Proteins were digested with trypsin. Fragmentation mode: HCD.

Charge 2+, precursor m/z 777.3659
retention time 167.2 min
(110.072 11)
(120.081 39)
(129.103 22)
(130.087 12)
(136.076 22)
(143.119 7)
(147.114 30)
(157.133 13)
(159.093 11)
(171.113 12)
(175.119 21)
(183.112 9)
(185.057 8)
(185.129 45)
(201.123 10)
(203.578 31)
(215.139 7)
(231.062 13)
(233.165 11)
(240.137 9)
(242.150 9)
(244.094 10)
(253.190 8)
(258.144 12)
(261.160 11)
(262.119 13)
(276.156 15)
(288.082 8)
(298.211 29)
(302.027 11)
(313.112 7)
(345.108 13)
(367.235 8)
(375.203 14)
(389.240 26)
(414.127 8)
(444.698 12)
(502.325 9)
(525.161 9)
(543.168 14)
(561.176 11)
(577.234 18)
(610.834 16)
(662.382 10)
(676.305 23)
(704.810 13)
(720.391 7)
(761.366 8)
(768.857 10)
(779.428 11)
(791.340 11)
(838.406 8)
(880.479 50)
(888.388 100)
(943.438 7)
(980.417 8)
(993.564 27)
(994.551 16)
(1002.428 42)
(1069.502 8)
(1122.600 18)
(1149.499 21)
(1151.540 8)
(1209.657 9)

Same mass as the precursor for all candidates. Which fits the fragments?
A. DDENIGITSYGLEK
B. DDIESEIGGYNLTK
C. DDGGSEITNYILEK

Choice C, DDGGSEITNYILEK. b and y ions matched to peaks: 4 for A, 2 for B and 13 for C.

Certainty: 90%
Labelled peaks: 147.114 is y1; 276.156 is y2; 389.240 is y3; 502.325 is y4; 779.428 is y6; 880.479 is y7; 993.564 is y8; 1122.600 is y9; 1209.657 is y10; 231.062 is b2; 288.082 is b3; 345.108 is b4; 561.176 is b6; 129.103 is y1-H2O; 130.087 is y1-NH3; 258.144 is y2-H2O; 414.127 is b5-H2O; 543.168 is b6-H2O; 768.857 is prec-NH3++; 136.076 is imm(Y)